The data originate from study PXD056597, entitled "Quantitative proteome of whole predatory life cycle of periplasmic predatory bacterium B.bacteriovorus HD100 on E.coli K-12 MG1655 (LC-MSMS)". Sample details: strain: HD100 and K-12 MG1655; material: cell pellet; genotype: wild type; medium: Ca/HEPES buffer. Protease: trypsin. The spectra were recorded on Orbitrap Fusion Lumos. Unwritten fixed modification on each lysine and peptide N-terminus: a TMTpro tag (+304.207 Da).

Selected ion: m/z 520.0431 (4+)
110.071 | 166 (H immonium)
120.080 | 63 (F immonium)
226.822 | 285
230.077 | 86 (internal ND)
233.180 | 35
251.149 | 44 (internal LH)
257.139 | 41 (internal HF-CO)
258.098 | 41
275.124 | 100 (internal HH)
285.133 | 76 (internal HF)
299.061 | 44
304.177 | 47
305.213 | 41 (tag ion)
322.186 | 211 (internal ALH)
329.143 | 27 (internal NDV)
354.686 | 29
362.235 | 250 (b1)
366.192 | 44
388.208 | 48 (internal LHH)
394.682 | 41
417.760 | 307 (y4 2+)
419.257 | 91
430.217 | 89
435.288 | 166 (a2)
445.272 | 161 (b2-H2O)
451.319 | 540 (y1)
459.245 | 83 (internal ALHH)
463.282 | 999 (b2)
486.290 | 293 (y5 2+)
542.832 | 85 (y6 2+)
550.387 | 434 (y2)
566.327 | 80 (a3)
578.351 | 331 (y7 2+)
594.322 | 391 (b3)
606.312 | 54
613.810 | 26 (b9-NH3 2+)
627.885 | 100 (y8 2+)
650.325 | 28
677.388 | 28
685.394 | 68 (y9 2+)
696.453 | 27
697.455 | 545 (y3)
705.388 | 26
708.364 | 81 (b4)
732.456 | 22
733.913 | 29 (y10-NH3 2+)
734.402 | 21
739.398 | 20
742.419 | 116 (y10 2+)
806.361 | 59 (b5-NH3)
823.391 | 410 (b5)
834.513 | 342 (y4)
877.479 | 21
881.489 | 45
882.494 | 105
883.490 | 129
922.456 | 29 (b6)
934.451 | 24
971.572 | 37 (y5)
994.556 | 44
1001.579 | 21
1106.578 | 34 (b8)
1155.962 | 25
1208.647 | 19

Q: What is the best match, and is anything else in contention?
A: GTMNDVALHHFVK 99%

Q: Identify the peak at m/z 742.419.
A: m/z: 742.419 | Ion: y10 2+ | Description: the last 10 residues (NDVALHHFVK), charge 2+

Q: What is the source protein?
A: PilZ domain-containing protein (Bd0760, Q6MPT1), residues 135 to 147.

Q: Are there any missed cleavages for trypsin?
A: None were missed.

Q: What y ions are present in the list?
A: y1, y2, y3, y4, y5, y6, y7, y8, y9 and y10.